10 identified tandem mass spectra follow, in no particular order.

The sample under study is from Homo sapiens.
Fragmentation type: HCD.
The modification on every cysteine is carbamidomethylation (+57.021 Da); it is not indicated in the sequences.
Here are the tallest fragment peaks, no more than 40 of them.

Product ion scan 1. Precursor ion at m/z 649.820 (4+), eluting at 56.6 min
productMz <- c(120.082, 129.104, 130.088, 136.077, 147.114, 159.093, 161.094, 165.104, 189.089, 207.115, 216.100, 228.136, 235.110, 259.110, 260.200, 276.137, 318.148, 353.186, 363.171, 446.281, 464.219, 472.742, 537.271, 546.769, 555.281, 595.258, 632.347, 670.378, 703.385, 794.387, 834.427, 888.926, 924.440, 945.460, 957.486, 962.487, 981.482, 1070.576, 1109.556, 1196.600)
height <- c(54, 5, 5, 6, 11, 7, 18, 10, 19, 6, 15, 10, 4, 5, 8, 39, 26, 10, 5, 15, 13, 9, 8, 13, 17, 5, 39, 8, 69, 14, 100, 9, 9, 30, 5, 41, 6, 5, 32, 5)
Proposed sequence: (ac)-M(ox)RLACRLDPKTSFQMAGEWLK
Posterior probability: 0.90
Formula: C113H182N32O32S3
Stretches of unproven order: M1-T11, G17-E18
Matched peaks: 120.082 (immonium F); 129.104 (y1-H2O); 130.088 (y1-NH3); 147.114 (y1); 159.093 (immonium W); 161.094 (internal-TS-CO); 189.089 (internal-TS); 207.115 (internal-SF-CO); 235.110 (internal-SF); 260.200 (y2); 276.137 (internal-FQ); 363.171 (internal-SFQ); 446.281 (y3); 464.219 (internal-TSFQ); 472.742 (y8-H2O^2); 546.769 (y9-NH3^2); 555.281 (y9^2); 632.347 (y5); 703.385 (y6); 834.427 (y7); 945.460 (y8-NH3); 962.487 (y8); 1109.556 (y9); 1196.600 (y10)

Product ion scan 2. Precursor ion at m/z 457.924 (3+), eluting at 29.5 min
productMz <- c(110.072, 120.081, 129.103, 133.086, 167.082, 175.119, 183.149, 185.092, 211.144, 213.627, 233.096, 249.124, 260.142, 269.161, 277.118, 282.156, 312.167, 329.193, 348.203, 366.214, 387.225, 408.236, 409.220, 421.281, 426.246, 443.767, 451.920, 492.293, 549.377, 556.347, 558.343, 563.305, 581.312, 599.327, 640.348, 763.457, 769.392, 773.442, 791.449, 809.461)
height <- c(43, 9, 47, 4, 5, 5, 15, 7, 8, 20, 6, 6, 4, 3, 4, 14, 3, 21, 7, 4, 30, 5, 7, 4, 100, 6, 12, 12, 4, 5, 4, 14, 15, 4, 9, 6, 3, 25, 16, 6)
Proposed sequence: EMKPLPLHPPGR
Posterior probability: 0.99
Formula: C62H102N18O15S
Stretches of unproven order: E1-K3, P6-L7, P10-G11
Matched peaks: 110.072 (immonium H); 175.119 (y1); 183.149 (internal-PL-CO); 211.144 (internal-PL); 213.627 (y4^2); 233.096 (a2); 260.142 (internal-MK); 282.156 (y5^2); 312.167 (y3-NH3); 329.193 (y3); 348.203 (internal-PLH); 387.225 (y7^2); 408.236 (y4-H2O); 409.220 (y4-NH3); 421.281 (internal-PLPL); 426.246 (y4); 443.767 (y8^2); 451.920 (prec-H2O^3); 492.293 (y9^2); 558.343 (internal-PLPLH); 563.305 (y5); 581.312 (b5-H2O); 599.327 (b5); 773.442 (y7); 791.449 (b7-H2O); 809.461 (b7)

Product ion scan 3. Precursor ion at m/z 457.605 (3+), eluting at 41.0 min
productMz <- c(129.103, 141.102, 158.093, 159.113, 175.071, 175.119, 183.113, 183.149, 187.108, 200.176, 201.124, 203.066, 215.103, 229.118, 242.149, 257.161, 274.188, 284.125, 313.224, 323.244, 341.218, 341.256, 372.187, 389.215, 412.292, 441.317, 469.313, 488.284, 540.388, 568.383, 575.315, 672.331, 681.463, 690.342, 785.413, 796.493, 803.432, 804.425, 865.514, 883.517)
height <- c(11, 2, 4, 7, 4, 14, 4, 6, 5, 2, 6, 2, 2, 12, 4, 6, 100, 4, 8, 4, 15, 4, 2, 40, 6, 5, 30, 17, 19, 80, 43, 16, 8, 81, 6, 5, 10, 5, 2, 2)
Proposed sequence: KVLAGVLDSVDVR
Posterior probability: 0.99
Formula: C60H107N17O19
Stretches of unproven order: K1-L3
Matched peaks: 158.093 (y1-NH3); 159.113 (internal-SV-CO); 175.071 (internal-DS-CO); 175.119 (y1); 187.108 (internal-SV); 200.176 (a2); 201.124 (internal-LD-CO); 203.066 (internal-DS); 215.103 (internal-VD); 229.118 (internal-LD); 242.149 (internal-LAG); 257.161 (y2-NH3); 274.188 (y2); 323.244 (b3-H2O); 341.218 (internal-VLAG); 341.256 (b3); 372.187 (y3-NH3); 389.215 (y3); 412.292 (b4); 441.317 (a5); 469.313 (b5); 488.284 (y4); 540.388 (a6); 568.383 (b6); 575.315 (y5); 672.331 (y6-H2O); 681.463 (b7); 690.342 (y6); 785.413 (y7-H2O); 796.493 (b8); 803.432 (y7); 865.514 (b9-H2O); 883.517 (b9)

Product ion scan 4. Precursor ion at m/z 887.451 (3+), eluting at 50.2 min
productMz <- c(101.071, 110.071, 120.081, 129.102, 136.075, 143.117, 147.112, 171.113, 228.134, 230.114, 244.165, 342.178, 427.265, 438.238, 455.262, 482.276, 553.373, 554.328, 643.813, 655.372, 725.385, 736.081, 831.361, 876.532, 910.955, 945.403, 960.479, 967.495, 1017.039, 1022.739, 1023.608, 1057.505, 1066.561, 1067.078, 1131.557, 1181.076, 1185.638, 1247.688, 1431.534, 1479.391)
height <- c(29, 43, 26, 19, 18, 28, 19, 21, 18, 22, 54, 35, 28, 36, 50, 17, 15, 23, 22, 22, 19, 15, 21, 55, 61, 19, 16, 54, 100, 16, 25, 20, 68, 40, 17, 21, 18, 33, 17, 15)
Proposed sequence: (ac)-EQTQVVLNCDALSHFPALLTHPK
Posterior probability: 0.90
Formula: C118H186N32O36S
Stretches of unproven order: E1-Q4, N8-L12, S13-H14, P16-L19, T20-H21
Matched peaks: 101.071 (immonium Q); 110.071 (immonium H); 120.081 (immonium F); 129.102 (y1-H2O); 147.112 (y1); 228.134 (internal-QV); 230.114 (internal-QT); 244.165 (y2); 482.276 (y4); 876.532 (y8); 910.955 (y16^2); 967.495 (y17^2); 1017.039 (y18^2); 1023.608 (y9); 1066.561 (y19^2); 1131.557 (b20-H2O^2); 1247.688 (y11)

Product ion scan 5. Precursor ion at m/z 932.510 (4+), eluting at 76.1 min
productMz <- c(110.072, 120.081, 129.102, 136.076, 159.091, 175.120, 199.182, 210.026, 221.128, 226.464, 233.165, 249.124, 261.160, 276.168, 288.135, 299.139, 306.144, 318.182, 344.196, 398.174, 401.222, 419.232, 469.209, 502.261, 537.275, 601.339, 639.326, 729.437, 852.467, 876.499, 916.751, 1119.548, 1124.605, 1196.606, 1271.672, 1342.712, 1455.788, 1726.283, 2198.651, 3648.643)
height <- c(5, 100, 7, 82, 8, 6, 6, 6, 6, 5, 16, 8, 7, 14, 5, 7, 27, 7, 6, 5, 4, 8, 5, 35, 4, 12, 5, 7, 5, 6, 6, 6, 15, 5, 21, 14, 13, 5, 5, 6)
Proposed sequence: AAYYLGAYVFIIFTGFLITFLAFTFFKVPETR
Posterior probability: 0.90
Formula: C190H268N36O42
Stretches of unproven order: A1-Y3, L5-G6, A7-F10, I11-I18, T19-F20, T24-F25, P29-E30
Matched peaks: 120.081 (immonium F); 136.076 (immonium Y); 175.120 (y1); 221.128 (internal-FT-CO); 233.165 (internal-FI-CO); 249.124 (internal-FT); 261.160 (internal-FI); 276.168 (y2); 288.135 (b3-H2O); 306.144 (b3); 318.182 (internal-GFL); 398.174 (internal-AYY); 419.232 (internal-IFTG); 469.209 (b4); 502.261 (y4); 601.339 (y5); 639.326 (b6); 729.437 (y6); 852.467 (y14^2); 876.499 (y7); 1119.548 (b10); 1124.605 (y9); 1271.672 (y10); 1342.712 (y11); 1455.788 (y12)

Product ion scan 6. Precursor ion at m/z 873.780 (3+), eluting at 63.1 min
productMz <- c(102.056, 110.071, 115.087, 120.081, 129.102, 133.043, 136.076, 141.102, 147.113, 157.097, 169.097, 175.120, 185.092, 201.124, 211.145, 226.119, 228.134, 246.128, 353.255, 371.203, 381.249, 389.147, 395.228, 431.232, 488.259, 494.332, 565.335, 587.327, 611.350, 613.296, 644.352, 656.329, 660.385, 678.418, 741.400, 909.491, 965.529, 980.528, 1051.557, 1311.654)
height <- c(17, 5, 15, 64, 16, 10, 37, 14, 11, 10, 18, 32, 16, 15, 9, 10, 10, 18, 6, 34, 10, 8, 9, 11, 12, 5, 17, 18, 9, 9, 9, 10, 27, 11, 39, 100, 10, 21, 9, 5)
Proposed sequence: (ac)-AEPSPLGLLLSCGSGSAAPAPGVGQQR
Posterior probability: 0.90
Formula: C111H183N33O38S
Stretches of unproven order: A1-S16, P19-A20
Matched peaks: 102.056 (immonium E); 133.043 (immonium C(cam)); 175.120 (y1); 226.119 (internal-APG); 371.203 (y7^2); 381.249 (internal-PLGL); 395.228 (internal-PSPL); 431.232 (y3); 488.259 (y4); 494.332 (internal-PLGLL); 565.335 (internal-PSPLGL); 587.327 (y5); 644.352 (y6); 741.400 (y7); 909.491 (y9); 980.528 (y10); 1051.557 (y11)

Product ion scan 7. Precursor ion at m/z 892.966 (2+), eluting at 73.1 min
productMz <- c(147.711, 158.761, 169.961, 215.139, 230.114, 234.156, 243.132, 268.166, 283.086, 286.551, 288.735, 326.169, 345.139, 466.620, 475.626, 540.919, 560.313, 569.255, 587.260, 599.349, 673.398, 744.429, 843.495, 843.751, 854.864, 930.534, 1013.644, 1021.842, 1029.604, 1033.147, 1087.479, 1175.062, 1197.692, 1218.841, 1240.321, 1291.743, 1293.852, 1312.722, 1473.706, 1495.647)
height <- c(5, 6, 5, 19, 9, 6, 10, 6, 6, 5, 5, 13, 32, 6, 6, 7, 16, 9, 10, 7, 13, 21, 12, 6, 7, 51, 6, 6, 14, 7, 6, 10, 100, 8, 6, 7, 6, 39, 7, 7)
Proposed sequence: ELTQDPAVSVALGQTVR with an M+1 precursor
Posterior probability: 0.90
Formula: C76H130N22O27
Stretches of unproven order: E1-L2, T3-Q4, P6-A7, G13-R17
Matched peaks: 215.139 (a2); 230.114 (internal-TQ); 243.132 (b2); 268.166 (internal-PAV); 326.169 (b3-H2O); 345.139 (internal-TQD); 560.313 (y5); 569.255 (b5-H2O); 587.260 (b5); 599.349 (y12^2); 673.398 (y6); 744.429 (y7); 843.495 (y8); 930.534 (y9); 1029.604 (y10); 1197.692 (y12); 1312.722 (y13)

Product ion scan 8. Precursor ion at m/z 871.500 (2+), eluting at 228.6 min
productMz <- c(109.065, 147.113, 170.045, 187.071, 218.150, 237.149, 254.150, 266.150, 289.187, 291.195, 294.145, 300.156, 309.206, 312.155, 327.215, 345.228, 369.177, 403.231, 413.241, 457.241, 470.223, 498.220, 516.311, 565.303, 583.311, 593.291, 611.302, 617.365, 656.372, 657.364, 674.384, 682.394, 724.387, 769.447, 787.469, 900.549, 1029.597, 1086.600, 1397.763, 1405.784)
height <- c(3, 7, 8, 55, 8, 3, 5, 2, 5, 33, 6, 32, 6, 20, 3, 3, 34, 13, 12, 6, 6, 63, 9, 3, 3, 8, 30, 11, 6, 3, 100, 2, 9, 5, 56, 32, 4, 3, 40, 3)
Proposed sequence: (carb)-RKQSLGELIGTLNAAK
Posterior probability: 0.99
Formula: C74H132N24O24
Stretches of unproven order: R1-L5
Matched peaks: 147.113 (y1); 187.071 (internal-GE); 218.150 (y2); 289.187 (y3); 300.156 (internal-LGE); 403.231 (y4); 413.241 (internal-LGEL); 516.311 (y5); 617.365 (y6); 657.364 (y7-NH3); 674.384 (y7); 769.447 (y8-H2O); 787.469 (y8); 900.549 (y9); 1029.597 (y10); 1086.600 (y11); 1397.763 (y14-NH3)

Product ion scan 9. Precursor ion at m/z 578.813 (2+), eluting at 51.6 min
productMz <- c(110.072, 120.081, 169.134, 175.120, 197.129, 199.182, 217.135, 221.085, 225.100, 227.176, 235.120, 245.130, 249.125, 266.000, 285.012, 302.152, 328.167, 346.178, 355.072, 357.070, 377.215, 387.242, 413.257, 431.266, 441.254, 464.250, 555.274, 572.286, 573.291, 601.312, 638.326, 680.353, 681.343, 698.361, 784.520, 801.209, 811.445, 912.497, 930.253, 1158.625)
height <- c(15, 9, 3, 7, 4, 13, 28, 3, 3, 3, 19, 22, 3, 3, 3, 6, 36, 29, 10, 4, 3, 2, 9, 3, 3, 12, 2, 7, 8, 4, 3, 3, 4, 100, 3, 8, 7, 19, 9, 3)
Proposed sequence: PFTIPHSTTR
Posterior probability: 0.99
Formula: C52H81N15O15
Stretches of unproven order: P1-F2
Matched peaks: 110.072 (immonium H); 120.081 (immonium F); 175.120 (y1); 217.135 (a2); 225.100 (internal-HS); 235.120 (internal-PH); 245.130 (b2); 249.125 (internal-FT); 328.167 (b3-H2O); 346.178 (b3); 377.215 (y3); 441.254 (b4-H2O); 464.250 (y4); 601.312 (y5); 680.353 (y6-H2O); 681.343 (y6-NH3); 698.361 (y6); 811.445 (y7); 912.497 (y8)

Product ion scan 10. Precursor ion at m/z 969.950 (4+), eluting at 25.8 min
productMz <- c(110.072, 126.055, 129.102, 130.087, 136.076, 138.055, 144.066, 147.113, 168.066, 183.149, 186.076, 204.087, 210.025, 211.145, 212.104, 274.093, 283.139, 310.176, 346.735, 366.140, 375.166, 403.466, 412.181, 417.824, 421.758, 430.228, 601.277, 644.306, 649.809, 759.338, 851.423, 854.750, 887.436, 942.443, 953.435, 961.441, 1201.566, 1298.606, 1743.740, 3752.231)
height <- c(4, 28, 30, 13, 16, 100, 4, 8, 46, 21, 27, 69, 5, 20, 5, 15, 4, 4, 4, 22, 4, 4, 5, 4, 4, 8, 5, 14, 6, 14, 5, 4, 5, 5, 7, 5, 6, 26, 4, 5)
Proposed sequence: LPLNEDVNKQEEKNEDHTPNYAPANEKN(deam)GNYYK
Posterior probability: 0.90
Formula: C167H250N46O61
Stretches of unproven order: L1-P2, L3-A22, A24-E26, G29-Y31
Matched peaks: 110.072 (immonium H); 129.102 (y1-H2O); 130.087 (y1-NH3); 136.076 (immonium Y); 147.113 (y1); 183.149 (a2); 211.145 (b2); 283.139 (internal-PAN); 310.176 (y2); 375.166 (internal-PNY); 412.181 (internal-PANE); 601.277 (y10^2); 644.306 (y5); 649.809 (y11^2); 759.338 (y6); 887.436 (y7); 1201.566 (y10); 1298.606 (y11)